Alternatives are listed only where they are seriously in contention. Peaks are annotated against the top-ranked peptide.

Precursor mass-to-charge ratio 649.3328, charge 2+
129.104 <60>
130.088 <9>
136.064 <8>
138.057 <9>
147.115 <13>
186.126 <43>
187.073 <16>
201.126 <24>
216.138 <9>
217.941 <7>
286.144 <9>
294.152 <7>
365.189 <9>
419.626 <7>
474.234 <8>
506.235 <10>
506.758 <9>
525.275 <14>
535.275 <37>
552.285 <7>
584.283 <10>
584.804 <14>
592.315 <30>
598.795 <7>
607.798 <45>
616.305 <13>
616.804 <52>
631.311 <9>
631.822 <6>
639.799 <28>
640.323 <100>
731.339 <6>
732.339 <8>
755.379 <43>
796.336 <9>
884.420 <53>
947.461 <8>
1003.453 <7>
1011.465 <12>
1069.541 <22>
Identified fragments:
  640.323 precursor-H2O++
  884.420 y8
  186.126 GK internal
  755.379 y7
  535.275 y5
  592.315 y6
  201.126 a2
  1069.541 y10
  584.804 y11++
  525.275 b5-H2O
  506.758 y9++
  286.144 b3
  947.461 b9-H2O
  474.234 b9-H2O++
Top candidate: EVGKEYGTTTGR (99%)
Monoisotopic mass: 1296.6310 Da | Mass error: +15.4 ppm | Explained intensity: 52% | Bonds covered: 7 of 11 | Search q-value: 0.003 | Observed mass: 1296.651 Da | Order taken from the database: T8-R12

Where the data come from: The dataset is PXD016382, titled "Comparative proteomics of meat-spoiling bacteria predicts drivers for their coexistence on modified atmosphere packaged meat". The sample: material: bacterial cells; medium: meat simulation medium; time: exponential growth phase. Cleaved with trypsin. Peptides were fragmented with HCD and the spectra were recorded on Q Exactive HF-X.